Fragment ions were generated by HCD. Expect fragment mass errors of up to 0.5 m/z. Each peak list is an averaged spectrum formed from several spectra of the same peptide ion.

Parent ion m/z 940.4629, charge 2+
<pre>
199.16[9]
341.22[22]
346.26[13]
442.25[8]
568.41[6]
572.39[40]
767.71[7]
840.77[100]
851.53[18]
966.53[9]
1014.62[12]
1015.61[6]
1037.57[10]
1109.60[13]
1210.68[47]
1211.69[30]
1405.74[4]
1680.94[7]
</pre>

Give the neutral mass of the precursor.
1878.911 Da, calculated as (m/z − 1.00728) × 2.

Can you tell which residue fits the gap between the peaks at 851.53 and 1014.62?
The two peaks differ by 163.09; this matches tyrosine (Y), residue mass 163.06.

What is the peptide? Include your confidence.
  TVPENEPVYHAAPEAQK | 99%

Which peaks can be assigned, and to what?
y3 at 346.26, y5 at 572.39, y15 2+ at 840.77, y8 at 851.53, y9 at 1014.62, y9 isotope at 1015.61, y11 at 1210.68, y11 isotope at 1211.69, b13 at 1405.74

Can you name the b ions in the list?
b13.

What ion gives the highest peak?
The signal at m/z 840.77 is annotated y15 2+: the last 15 residues (PENEPVYHAAPEAQK), charge 2+.

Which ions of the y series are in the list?
y3, y5, y8, y9, y11 and y15.